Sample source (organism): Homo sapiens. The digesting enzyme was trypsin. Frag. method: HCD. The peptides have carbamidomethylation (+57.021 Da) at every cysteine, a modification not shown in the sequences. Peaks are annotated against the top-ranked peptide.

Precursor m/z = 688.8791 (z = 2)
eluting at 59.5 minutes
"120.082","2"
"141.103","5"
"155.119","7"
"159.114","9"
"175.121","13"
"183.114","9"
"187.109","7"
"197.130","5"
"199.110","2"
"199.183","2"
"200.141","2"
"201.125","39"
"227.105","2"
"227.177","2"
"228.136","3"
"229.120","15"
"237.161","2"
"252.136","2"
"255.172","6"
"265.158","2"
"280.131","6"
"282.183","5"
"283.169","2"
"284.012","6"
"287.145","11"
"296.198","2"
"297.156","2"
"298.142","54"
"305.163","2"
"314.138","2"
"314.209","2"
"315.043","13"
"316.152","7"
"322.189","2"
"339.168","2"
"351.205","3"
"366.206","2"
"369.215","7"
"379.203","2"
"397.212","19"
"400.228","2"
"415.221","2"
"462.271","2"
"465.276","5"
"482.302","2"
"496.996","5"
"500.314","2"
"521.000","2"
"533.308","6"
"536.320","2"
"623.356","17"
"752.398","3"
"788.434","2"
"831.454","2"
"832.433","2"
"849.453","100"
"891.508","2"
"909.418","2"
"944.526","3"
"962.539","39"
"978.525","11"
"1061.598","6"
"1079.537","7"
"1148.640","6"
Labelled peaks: 175.121 [y1 +R] | 322.189 [y2 +F] | 536.320 [y4 +TL] | 623.356 [y5 +S] | 752.398 [y6 +E] | 849.453 [y7 +P] | 962.539 [y8 +L] | 1061.598 [y9 +V] | 1148.640 [y10 +S] | 229.120 [b2 +N(+0.98)L] | 316.152 [b3 +S] | 415.221 [b4 +V] | 305.163 [y2-NH3] | 832.433 [y7-NH3] | 944.526 [y8-H2O] | 298.142 [b3-H2O] | 397.212 [b4-H2O] | 201.125 [a2] | 159.114 [internal-SV-CO] | 187.109 [internal-SV] | 199.110 [internal-PE-CO] | 227.105 [internal-PE] | 314.138 [internal-PES] | 120.082 [Imm-F]
Best match: N(+0.98)LSVLPESTLFR (confidence 0.99)
Mods: deamidation on N1; Formula: C62H101N15O20; Monoisotopic mass: 1375.7347 Da; Precursor error: +6.5 ppm; Organism: Homo sapiens; Measured neutral mass: 1375.744 Da; Order taken from the database: N1-L2, T9-L10